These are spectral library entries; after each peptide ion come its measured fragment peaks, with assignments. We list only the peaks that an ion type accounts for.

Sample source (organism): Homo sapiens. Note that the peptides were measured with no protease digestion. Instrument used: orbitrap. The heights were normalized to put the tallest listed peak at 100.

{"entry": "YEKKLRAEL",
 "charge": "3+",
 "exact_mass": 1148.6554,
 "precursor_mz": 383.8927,
 "masses": [1018.570, 990.575, 986.599, 968.591, 729.462, 601.368, 488.283, 429.282, 365.235, 293.114, 265.119, 136.076, 132.102, 102.056, 86.097, 84.081, 84.045],
 "heights": [21, 6, 11, 44, 22, 19, 9, 4, 4, 4, 14, 100, 16, 8, 42, 12, 14],
 "ion": ["b8", "a8", "y8", "y8-H2O", "y6", "y5", "y4", "y7 2+", "y6 2+", "b2", "a2", "imm Y", "y1", "imm E", "imm L/I", "imm K-NH3", "imm E-H2O"]}
Certainty: 99%

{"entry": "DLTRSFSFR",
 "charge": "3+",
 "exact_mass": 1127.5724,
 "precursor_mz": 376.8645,
 "masses": [1013.553, 900.468, 799.420, 782.393, 643.320, 556.288, 441.733, 409.220, 391.702, 322.188, 305.161, 235.108, 207.113, 201.123, 175.119, 120.081],
 "heights": [8, 100, 16, 4, 25, 7, 4, 20, 4, 6, 4, 4, 5, 57, 16, 79],
 "ion": ["y8", "y7", "y6", "y6-NH3", "y5", "y4", "y7-H2O 2+", "y3", "y6-NH3 2+", "y2", "y2-NH3", "internal-SF", "internal-SF-CO", "a2", "y1", "imm F"]}
Certainty: 99%

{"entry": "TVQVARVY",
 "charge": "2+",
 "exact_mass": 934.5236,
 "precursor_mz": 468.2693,
 "masses": [735.416, 718.390, 607.356, 508.288, 455.273, 437.252, 329.183, 327.215, 228.135, 201.124, 200.140, 183.113, 182.082, 173.129, 136.076, 101.072, 84.045, 74.061, 72.082],
 "heights": [56, 9, 34, 27, 5, 2, 5, 1, 4, 16, 4, 6, 15, 100, 8, 22, 8, 5, 22],
 "ion": ["y6", "y6-NH3", "y5", "y4", "internal-QVAR", "y3", "b3", "internal-VAR", "internal-VQ", "b2", "internal-VQ-CO", "b2-H2O", "y1", "a2", "imm Y", "imm Q", "imm Q-NH3", "a1", "imm V"]}
Certainty: 99%

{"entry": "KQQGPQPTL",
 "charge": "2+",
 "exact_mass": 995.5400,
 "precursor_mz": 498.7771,
 "masses": [667.352, 650.327, 539.295, 442.241, 411.198, 385.219, 368.193, 330.202, 312.193, 283.141, 240.135, 233.150, 226.119, 199.108, 171.113, 132.102, 101.072, 86.097, 84.082, 84.045, 74.061, 70.066],
 "heights": [100, 28, 20, 9, 8, 8, 9, 81, 10, 10, 6, 19, 8, 36, 18, 21, 21, 48, 18, 7, 4, 76],
 "ion": ["b6", "b6-NH3", "b5", "b4", "internal-QQGP", "b3", "b3-NH3", "y3", "y3-H2O", "internal-QGP", "b2-NH3", "y2", "internal-PQ", "internal-PT", "internal-PT-CO", "y1", "imm Q", "imm L/I", "imm K-NH3", "imm Q-NH3", "imm T", "imm P"]}
Certainty: 99%

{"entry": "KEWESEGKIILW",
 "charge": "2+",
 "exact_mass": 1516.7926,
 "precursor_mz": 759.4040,
 "masses": [1200.628, 1172.631, 1087.542, 1069.533, 1059.553, 974.458, 846.365, 789.343, 573.267, 444.225, 318.182, 258.145, 240.135, 205.097, 159.092],
 "heights": [26, 25, 75, 54, 11, 65, 20, 22, 9, 9, 27, 16, 44, 61, 100],
 "ion": ["b10", "a10", "b9", "b9-H2O", "a9", "b8", "b7", "b6", "b4", "b3", "y2", "b2", "b2-H2O", "y1", "imm W"]}
Certainty: 99%

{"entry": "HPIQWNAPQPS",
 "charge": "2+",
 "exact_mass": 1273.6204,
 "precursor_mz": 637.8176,
 "masses": [1054.521, 847.422, 829.410, 819.427, 776.384, 758.369, 710.361, 662.340, 476.261, 348.203, 339.203, 330.193, 235.119, 203.103, 185.092, 110.071],
 "heights": [18, 34, 19, 12, 16, 15, 10, 8, 17, 6, 11, 28, 22, 100, 8, 61],
 "ion": ["b9-H2O", "b7", "b7-H2O", "a7", "b6", "b6-H2O", "internal-PIQWNA", "b5", "b4", "b3", "internal-PIQ", "b3-H2O", "b2", "y2", "y2-H2O", "imm H"]}
Certainty: 99%